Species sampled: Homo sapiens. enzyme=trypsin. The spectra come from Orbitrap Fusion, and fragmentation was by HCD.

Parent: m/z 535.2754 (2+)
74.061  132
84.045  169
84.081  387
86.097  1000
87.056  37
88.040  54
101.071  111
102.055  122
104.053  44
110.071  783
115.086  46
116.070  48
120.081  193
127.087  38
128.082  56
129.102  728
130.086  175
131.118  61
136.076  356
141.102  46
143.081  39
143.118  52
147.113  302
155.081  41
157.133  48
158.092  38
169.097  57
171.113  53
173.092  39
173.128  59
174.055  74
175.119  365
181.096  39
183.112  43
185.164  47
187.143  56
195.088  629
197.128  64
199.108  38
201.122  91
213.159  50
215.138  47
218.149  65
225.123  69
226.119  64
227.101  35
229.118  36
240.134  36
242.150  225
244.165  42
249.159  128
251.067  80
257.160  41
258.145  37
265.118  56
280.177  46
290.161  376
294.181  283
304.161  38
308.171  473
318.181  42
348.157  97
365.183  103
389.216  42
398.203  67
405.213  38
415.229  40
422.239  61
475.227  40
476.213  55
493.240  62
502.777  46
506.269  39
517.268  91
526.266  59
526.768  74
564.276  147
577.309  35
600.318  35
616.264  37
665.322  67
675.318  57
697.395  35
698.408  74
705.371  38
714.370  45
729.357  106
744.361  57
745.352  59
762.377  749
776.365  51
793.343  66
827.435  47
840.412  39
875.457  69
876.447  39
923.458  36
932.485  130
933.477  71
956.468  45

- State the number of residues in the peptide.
  It has 9 residues.

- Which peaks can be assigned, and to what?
  y1 +K 147.113, y2 +W[+31.9898] 365.183, y3 +Q 493.240, y4 +A 564.276, y5 +T 665.322, y6 +P 762.377, y7 +I 875.457, y8 +G 932.485, b2 +HG 195.088, b3 +I 308.171, b5 +PT 506.269, b6 +A 577.309, b7 +Q 705.371, y1-18 129.102, y1-17 130.086, y2-17 348.157, y3-18 475.227, y3-17 476.213, y6-18 744.361, y6-17 745.352, b3-18 290.161, a3 280.177, precursor-18^2+ 526.266, internal GI-28 143.118, internal TA-18 155.081, internal GI 171.113, internal TA 173.092, internal PT-18 181.096, internal PT 199.108, internal PTAQ 398.203, immonium T 74.061, immonium Q-17 84.045, immonium K-17 84.081, immonium L/I 86.097, immonium Q 101.071, immonium H 110.071, precursor-18^2+ isotope 526.768

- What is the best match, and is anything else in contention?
  HGIPTAQW[+31.9898]K
Probability: 90%
Alternatives: none found